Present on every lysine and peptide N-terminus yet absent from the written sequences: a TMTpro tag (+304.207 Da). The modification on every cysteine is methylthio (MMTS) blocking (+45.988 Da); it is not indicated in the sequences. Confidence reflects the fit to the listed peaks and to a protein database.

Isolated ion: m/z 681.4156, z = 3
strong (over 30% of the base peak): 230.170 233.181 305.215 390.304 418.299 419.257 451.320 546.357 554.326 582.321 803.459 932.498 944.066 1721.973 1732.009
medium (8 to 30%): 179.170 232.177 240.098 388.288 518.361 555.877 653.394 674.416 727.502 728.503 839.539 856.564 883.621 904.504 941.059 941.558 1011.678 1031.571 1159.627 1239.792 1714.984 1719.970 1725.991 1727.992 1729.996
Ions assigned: 418.299 [b1] | 305.215 [intact tag] | 451.320 [y1] | 546.357 [b2] | 932.498 [b5] | 390.304 [a1] | 803.459 [b4] | 1031.571 [b6] | 674.416 [b3] | 1159.627 [b7] | 883.621 [y2] | 904.504 [a5] | 518.361 [a2] | 1011.678 [y3] | 1239.792 [y5] | 555.877 [y4^2+]
Shortlist: {"LQQEEVQKK": 0.99}
Molecular formula: C72[13C]21H159N17[15N]6O26 | Calculated mass: 2041.2353 Da | Matched intensity: 45% | Protein: Kinectin (KTN1, Q86UP2) | Taxon: Homo sapiens | Precursor neutral mass: 2041.225 Da | Residues whose order the peaks leave open: none

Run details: The sample was prepared from Homo sapiens. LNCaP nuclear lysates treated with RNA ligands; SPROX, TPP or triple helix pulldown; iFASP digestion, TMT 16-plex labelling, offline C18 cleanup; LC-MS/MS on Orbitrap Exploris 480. Recorded for this sample: strain: LNCaP; material: nuclear lysate. For digestion, trypsin was used. Measured on Orbitrap Exploris 480 (HCD).